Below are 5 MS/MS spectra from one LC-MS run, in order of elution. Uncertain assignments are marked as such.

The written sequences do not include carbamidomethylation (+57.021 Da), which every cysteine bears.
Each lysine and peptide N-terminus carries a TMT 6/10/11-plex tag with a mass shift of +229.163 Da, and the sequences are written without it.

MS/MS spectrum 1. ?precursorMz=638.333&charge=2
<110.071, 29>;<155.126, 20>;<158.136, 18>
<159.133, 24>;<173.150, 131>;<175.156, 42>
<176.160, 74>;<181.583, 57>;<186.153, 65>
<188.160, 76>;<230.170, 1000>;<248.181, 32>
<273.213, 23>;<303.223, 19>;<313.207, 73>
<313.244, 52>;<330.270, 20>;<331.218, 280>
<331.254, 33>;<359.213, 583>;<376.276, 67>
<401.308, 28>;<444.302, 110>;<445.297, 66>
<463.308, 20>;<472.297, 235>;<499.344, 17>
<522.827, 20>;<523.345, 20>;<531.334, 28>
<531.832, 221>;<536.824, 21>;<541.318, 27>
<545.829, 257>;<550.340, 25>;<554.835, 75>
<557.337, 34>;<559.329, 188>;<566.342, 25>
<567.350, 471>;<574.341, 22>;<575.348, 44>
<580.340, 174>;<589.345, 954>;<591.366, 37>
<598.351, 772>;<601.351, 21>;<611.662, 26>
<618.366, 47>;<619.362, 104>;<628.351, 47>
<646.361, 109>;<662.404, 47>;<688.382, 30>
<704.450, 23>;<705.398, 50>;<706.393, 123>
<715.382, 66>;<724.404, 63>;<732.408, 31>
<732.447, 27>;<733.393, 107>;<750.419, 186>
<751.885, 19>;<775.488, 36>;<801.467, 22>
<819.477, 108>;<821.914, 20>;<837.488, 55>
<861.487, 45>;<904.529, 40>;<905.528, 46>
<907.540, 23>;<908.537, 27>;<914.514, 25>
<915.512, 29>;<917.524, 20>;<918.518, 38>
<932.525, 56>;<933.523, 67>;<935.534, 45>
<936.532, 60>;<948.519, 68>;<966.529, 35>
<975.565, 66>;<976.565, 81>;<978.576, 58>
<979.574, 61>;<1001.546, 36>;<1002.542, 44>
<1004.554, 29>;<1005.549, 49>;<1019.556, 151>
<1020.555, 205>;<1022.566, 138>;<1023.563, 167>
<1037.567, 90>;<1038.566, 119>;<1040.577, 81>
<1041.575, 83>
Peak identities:
| m/z | ion |
|---|---|
| 230.170 | cleaved tag |
| 589.345 | prec-H3PO4 2+ |
| 359.213 | b1 |
| 331.218 | a1 |
| 472.297 | b2 |
| 559.329 | b3 |
| 706.393 | y5-H3PO4 |
| 444.302 | a2 |
| 646.361 | b4 |
| 819.477 | y6-H3PO4 |
| 619.362 | y4-H3PO4 |
| 715.382 | b5-H3PO4 |
| 445.297 | y2-H2O |
| 618.366 | a4 |
| 628.351 | b4-H2O |
| 531.334 | a3 |
| 541.318 | b3-H2O |
| 536.824 | b6-H3PO4 2+ |
| 463.308 | y2 |
Top hit: EISSS[+79.9663]KS (toss-up); or EISS[+79.9663]SKS (long shot); or EISSSKS[+79.9663] (long shot)
Localization is not certain.

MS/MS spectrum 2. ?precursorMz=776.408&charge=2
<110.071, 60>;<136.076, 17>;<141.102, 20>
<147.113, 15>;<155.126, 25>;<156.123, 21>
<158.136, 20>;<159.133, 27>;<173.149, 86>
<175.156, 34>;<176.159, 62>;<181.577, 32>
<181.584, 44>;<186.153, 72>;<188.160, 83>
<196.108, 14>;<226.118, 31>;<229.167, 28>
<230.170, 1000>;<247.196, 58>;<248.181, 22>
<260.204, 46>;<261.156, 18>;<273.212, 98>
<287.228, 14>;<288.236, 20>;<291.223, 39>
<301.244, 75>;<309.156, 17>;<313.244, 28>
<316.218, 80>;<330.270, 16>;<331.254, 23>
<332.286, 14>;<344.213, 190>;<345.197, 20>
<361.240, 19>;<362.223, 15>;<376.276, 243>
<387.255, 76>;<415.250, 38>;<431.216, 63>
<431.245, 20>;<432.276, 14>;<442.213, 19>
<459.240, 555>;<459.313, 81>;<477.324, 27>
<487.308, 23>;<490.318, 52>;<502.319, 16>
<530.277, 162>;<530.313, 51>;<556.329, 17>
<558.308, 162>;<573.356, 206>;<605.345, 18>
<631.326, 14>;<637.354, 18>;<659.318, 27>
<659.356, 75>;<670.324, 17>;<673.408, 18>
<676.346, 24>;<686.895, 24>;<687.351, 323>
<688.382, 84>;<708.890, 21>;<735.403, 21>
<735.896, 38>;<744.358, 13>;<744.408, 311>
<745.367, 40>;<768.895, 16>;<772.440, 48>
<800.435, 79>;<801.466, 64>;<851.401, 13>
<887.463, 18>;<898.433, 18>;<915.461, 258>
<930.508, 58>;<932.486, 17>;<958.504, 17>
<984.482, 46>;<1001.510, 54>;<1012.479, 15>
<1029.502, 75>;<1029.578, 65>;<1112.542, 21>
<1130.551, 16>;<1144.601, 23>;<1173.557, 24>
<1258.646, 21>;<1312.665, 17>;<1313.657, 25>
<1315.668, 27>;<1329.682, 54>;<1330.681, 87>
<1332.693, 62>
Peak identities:
| m/z | ion |
|---|---|
| 230.170 | cleaved tag |
| 459.240 | b2 |
| 687.351 | b4 |
| 744.408 | prec-CH4SO 2+ |
| 915.461 | b6 |
| 376.276 | y1 |
| 573.356 | y3-CH4SO |
| 344.213 | b1 |
| 558.308 | b3 |
| 688.382 | y4-CH4SO |
| 459.313 | y2-CH4SO |
| 316.218 | a1 |
| 800.435 | b5 |
| 659.356 | a4 |
| 1029.502 | b7 |
| 1029.578 | y7-CH4SO |
| 801.466 | y5-CH4SO |
| 930.508 | y6-CH4SO |
| 1001.510 | a7 |
| 530.313 | a3 |
| 772.440 | a5 |
| 1144.601 | y8-CH4SO |
| 1112.542 | b8-CH4SO |
| 431.245 | a2 |
| 442.213 | b2-NH3 |
| 637.354 | y3 |
| 887.463 | a6 |
| 898.433 | b6-NH3 |
| 670.324 | b4-NH3 |
| 1012.479 | b7-NH3 |
Top hit: NDVEIDNM[+15.9949]K (near certain)
Theoretical neutral mass: 1550.8016 Da; Cleavages seen: 8 of 8; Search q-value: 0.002; Residues whose order the peaks leave open: none

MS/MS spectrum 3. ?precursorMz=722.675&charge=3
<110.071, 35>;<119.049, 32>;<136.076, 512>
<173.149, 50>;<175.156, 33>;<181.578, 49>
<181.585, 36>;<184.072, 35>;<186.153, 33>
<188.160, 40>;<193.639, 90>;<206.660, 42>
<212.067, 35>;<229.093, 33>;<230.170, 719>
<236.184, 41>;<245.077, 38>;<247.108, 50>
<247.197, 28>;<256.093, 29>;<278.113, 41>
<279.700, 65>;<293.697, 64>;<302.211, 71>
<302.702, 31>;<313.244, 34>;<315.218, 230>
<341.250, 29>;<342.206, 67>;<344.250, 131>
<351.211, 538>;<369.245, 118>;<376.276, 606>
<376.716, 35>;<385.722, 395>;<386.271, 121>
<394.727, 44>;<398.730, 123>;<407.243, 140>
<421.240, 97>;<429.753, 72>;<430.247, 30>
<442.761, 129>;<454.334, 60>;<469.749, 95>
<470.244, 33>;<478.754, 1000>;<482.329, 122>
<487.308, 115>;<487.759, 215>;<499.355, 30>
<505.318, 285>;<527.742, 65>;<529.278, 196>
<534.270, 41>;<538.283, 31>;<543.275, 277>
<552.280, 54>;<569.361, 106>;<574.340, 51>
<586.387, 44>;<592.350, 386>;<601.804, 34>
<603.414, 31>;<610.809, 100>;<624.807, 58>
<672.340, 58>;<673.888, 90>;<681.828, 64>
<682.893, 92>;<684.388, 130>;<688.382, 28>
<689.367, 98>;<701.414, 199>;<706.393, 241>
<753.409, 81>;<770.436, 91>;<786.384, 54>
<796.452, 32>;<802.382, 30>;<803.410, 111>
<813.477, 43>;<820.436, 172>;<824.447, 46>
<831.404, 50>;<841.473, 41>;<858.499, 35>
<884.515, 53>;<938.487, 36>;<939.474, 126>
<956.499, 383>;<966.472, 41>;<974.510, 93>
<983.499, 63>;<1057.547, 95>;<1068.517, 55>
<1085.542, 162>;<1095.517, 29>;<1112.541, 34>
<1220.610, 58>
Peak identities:
| m/z | ion |
|---|---|
| 478.754 | b7-H3PO4 2+ |
| 230.170 | cleaved tag |
| 376.276 | y1 |
| 351.211 | b4 2+ |
| 136.076 | imm(Y) |
| 385.722 | b5-H3PO4 2+ |
| 592.350 | y3 |
| 956.499 | b7-H3PO4 |
| 505.318 | y2 |
| 543.275 | b8-H3PO4 2+ |
| 706.393 | y4 |
| 701.414 | b4 |
| 820.436 | y5 |
| 1085.542 | b8-H3PO4 |
| 684.388 | b4-NH3 |
| 482.329 | b2-NH3 |
| 386.271 | b1 |
| 487.308 | y2-H2O |
| 803.410 | y5-NH3 |
| 569.361 | b3-NH3 |
| 689.367 | y4-NH3 |
| 421.240 | b6-H3PO4 2+ |
| 770.436 | b5-H3PO4 |
| 193.639 | b1 2+ |
| 342.206 | b4-H2O 2+ |
| 527.742 | b7 2+ |
| 681.828 | b10-H3PO4 2+ |
| 293.697 | b3 2+ |
| 983.499 | y6 |
| 624.807 | b9-H3PO4 2+ |
| 574.340 | y3-H2O |
| 586.387 | b3 |
| 278.113 | internal-YN |
| 841.473 | b6-H3PO4 |
| 966.472 | y6-NH3 |
| 245.077 | internal-DE |
| 1112.541 | y7 |
| 229.093 | internal-NN |
| 499.355 | b2 |
| 1095.517 | y7-NH3 |
| 688.382 | y4-H2O |
Top hit: RISDS[+79.9663]ADEYNNSEK (near certain)
Theoretical neutral mass: 2165.0044 Da; Cleavages seen: 11 of 13; Residues whose order the peaks leave open: S5-D7

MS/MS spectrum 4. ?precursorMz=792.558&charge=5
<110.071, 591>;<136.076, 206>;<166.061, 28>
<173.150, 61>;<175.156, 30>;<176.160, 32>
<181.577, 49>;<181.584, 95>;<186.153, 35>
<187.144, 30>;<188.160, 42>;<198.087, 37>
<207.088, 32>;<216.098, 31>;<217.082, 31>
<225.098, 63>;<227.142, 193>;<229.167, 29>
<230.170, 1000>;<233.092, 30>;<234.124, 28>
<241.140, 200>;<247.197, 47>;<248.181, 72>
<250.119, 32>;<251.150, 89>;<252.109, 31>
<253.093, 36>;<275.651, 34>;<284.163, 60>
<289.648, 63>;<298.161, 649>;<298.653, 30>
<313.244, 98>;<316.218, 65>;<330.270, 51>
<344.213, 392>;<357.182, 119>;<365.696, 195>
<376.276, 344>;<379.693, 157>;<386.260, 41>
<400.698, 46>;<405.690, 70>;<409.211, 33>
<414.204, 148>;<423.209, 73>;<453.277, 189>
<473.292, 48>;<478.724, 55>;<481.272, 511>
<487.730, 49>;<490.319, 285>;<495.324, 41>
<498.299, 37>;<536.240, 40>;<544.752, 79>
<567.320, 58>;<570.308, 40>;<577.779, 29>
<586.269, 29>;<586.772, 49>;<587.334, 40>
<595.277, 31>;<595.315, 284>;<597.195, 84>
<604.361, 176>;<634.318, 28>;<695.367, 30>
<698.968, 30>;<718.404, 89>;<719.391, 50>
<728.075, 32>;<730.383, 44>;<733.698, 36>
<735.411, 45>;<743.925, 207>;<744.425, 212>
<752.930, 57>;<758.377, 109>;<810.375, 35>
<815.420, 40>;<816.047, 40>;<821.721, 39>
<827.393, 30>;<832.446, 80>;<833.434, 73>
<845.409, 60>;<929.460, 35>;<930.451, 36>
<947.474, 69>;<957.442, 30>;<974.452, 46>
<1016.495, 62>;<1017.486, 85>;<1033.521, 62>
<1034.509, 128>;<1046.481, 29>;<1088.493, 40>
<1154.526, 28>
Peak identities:
| m/z | ion |
|---|---|
| 230.170 | cleaved tag |
| 298.161 | b3 2+ |
| 110.071 | imm(H) |
| 481.272 | b2 |
| 344.213 | b1 |
| 376.276 | y1 |
| 490.319 | y2 |
| 595.315 | b3 |
| 136.076 | imm(Y) |
| 241.140 | b2 2+ |
| 453.277 | a2 |
| 604.361 | y3 |
| 379.693 | b4 2+ |
| 414.204 | b5-H2O 2+ |
| 758.377 | b4 |
| 251.150 | internal-IH |
| 718.404 | y4 |
| 832.446 | y5 |
| 544.752 | b7 2+ |
| 423.209 | b5 2+ |
| 316.218 | a1 |
| 289.648 | b3-NH3 2+ |
| 225.098 | internal-HS |
| 1033.521 | y7 |
| 1016.495 | y7-NH3 |
| 845.409 | b5 |
| 567.320 | a3 |
| 478.724 | b6-H2O 2+ |
| 487.730 | b6 2+ |
| 473.292 | y2-NH3 |
| 974.452 | b6 |
| 730.383 | a4 |
| 495.324 | internal-HK |
| 587.334 | y3-NH3 |
| 1088.493 | b7 |
| 536.240 | b7-NH3 2+ |
| 815.420 | y5-NH3 |
| 198.087 | internal-NT-H2O |
| 253.093 | internal-DH |
| 929.460 | y6-NH3 |
| 207.088 | internal-HS-H2O |
| 252.109 | internal-HN |
| 595.277 | b8 2+ |
| 217.082 | internal-SE |
| 216.098 | internal-NT |
| 827.393 | b5-H2O |
| 586.269 | b8-H2O 2+ |
Top hit: NHNYSENTLNDHKS[+79.9663]NSS[+79.9663]DIHSNNNNNK (long shot); or NHNYSENTLNDHKS[+79.9663]NS[+79.9663]SDIHSNNNNNK (long shot); or NHNYSENTLNDHKSNS[+79.9663]S[+79.9663]DIHSNNNNNK (long shot); or NHNYSENT[+79.9663]LNDHKS[+79.9663]NSSDIHSNNNNNK (long shot)
Localization is not certain.

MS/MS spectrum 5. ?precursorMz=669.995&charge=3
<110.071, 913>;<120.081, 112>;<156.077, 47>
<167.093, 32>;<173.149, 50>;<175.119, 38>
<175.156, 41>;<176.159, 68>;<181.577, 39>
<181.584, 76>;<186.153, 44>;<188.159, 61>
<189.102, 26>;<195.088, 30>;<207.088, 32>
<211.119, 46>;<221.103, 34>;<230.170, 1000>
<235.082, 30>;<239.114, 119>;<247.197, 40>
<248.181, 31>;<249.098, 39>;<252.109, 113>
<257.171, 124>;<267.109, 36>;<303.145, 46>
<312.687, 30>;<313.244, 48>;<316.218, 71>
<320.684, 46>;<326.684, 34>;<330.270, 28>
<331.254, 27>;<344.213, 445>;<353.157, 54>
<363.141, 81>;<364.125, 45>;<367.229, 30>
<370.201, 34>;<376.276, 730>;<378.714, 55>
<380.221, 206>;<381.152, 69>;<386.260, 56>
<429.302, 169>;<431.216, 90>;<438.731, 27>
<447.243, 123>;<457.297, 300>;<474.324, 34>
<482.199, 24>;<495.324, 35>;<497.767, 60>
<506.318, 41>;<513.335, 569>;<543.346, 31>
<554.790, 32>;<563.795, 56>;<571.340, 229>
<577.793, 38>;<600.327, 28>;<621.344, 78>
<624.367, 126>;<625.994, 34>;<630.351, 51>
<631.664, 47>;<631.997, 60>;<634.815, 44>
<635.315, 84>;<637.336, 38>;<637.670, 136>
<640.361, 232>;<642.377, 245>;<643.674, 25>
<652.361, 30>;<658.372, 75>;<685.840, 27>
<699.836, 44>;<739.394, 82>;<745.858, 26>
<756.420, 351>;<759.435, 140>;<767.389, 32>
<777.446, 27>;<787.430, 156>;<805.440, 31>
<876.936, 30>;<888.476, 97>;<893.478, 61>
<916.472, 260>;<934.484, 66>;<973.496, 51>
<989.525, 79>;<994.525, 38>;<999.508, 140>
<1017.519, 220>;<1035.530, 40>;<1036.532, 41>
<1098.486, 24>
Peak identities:
| m/z | ion |
|---|---|
| 230.170 | cleaved tag |
| 110.071 | imm(H) |
| 376.276 | y1 |
| 513.335 | y2 |
| 344.213 | b1 |
| 756.420 | y4 |
| 457.297 | b2 |
| 916.472 | b6-H3PO4 |
| 642.377 | y3 |
| 640.361 | b4-H3PO4 |
| 571.340 | b3 |
| 1017.519 | b7-H3PO4 |
| 429.302 | a2 |
| 787.430 | b5-H3PO4 |
| 624.367 | y3-H2O |
| 257.171 | y2 2+ |
| 447.243 | y5 2+ |
| 239.114 | internal-TH |
| 252.109 | internal-HN |
| 120.081 | imm(F) |
| 739.394 | y4-NH3 |
| 363.141 | internal-HNE-H2O |
| 316.218 | a1 |
| 381.152 | internal-HNE |
| 893.478 | y5 |
| 497.767 | y6 2+ |
| 378.714 | y4 2+ |
| 353.157 | internal-THN |
| 211.119 | internal-TH-CO |
| 634.815 | b9-H3PO4 2+ |
| 249.098 | internal-EH-H2O |
| 994.525 | y6 |
| 577.793 | b8-H3PO4 2+ |
| 637.336 | prec-H3PO4 3+ |
| 267.109 | internal-EH |
| 495.324 | y2-H2O |
| 221.103 | internal-TH-H2O |
| 370.201 | y4-NH3 2+ |
| 543.346 | a3 |
| 312.687 | y3-H2O 2+ |
| 438.731 | y5-NH3 2+ |
| 482.199 | internal-ETHN |
Top hit: NINS[+79.9663]FETHNEHK (very likely)
Theoretical neutral mass: 2006.9617 Da; Cleavages seen: 9 of 11; Residues whose order the peaks leave open: S4-E6

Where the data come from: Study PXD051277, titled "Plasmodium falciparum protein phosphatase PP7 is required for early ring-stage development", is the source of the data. Origin (species): Plasmodium falciparum 3D7. Experimental condition: strain: 3D7 DiCre PP7-HA:loxP; material: schizonts (saponin-lysed parasite pellet); medium: RPMI 1640 with Albumax II in human erythrocytes; extract: SMOAC phosphopeptide enrichment, basic reversed-phase fractionation; tmt channels: vehicle (DMSO) vs rapamycin-induced PP7 disruption, 5 each; fraction: fraction 4. Digested with trypsin. Acquired on Orbitrap Eclipse with HCD.